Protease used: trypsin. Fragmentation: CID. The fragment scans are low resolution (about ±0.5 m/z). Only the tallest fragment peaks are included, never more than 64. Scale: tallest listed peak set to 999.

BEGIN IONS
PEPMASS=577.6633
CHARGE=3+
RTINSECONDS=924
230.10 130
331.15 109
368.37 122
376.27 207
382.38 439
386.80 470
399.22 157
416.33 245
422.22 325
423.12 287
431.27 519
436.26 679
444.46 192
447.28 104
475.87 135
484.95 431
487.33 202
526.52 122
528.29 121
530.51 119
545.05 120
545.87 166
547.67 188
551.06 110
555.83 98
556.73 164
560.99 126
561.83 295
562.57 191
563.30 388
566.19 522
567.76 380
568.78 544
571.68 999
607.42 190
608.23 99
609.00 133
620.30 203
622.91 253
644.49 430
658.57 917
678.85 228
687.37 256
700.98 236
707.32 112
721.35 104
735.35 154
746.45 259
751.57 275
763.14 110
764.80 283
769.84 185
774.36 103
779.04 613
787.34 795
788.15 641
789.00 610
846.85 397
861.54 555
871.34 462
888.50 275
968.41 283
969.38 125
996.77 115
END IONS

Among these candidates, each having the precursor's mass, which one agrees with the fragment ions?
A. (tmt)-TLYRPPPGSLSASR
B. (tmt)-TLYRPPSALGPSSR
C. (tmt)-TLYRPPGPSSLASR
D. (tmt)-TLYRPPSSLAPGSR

Final answer: D, (tmt)-TLYRPPSSLAPGSR. Looking at matched b and y ions, we get 18 for A, 16 for B, 17 for C and 22 for D.

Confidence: 99%
Peak annotations: 571.68 is parent-H2O+++, 658.57 is b10++, 436.26 is y9++, 779.04 is b13++, 566.19 is b8++, 871.34 is y9, 382.38 is b4++, 484.95 is y10++, 644.49 is y12++, 563.30 is y11++, 968.41 is y10, 746.45 is b4-NH3, 687.37 is y7, 622.91 is b9++, 416.33 is y4 or a2, 700.98 is y13++, 487.33 is y5, 444.46 is b2, 607.42 is b3, 399.22 is y4-NH3, 969.38 is y10 M+1, 331.15 is b1, 774.36 is y8, 608.23 is b3 M+1